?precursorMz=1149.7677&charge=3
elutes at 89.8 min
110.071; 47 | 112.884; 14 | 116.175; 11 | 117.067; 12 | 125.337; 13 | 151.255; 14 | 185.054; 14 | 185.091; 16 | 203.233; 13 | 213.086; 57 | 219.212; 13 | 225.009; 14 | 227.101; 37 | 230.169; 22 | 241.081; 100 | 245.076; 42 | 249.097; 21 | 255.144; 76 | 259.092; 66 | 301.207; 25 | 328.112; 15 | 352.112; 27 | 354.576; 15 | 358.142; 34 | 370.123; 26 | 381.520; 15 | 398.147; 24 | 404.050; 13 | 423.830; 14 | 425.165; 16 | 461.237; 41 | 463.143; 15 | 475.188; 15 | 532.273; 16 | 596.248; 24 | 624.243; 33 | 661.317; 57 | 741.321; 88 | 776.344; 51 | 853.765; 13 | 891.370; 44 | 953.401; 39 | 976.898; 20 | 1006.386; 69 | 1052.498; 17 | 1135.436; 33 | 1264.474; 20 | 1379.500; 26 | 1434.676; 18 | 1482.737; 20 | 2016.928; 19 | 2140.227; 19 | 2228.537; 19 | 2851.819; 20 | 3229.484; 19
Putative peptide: [+229.1629]-AC[+57.0215]AEDDDEEDEEEEEEEPDPDPEMEHV (high, 99%)
Mods: a TMT 6/10/11-plex tag on the N-terminus and carbamidomethylation on C2
Monoisotopic mass: 3446.2773 Da
Error: +1.2 ppm
Intensity explained: 49%
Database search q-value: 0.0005
Source protein: Methyl-CpG-binding domain protein 3 (MBD3, O95983)
Organism: Homo sapiens
Measured neutral mass: 3446.281 Da
Identified fragments: 255.144 (y2 +HV), 741.321 (y6), 953.401 (y8 +PD), 301.207 (b1 +[+229.1629]-A), 461.237 (b2 +C[+57.0215]), 532.273 (b3 +A), 661.317 (b4 +E), 776.344 (b5 +D), 891.370 (b6 +D), 1006.386 (b7 +D), 1135.436 (b8 +E), 1264.474 (b9 +E), 1379.500 (b10 +D), 328.112 (int(DPD)), 358.142 (int(PEM)), 398.147 (int(MEH)), 425.165 (int(PDPD)), 624.243 (int(PEMEH)), 110.071 (immonium H), 230.169 (intact tag)

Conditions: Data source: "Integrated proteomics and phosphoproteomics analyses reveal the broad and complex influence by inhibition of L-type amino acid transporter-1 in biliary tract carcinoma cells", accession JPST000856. Species: Homo sapiens. Sample conditions: strain: KKU-055; material: biliary tract cancer cells; extract: whole proteome. The peptides come from proteins digested with trypsin. Source instrument: Q Exactive.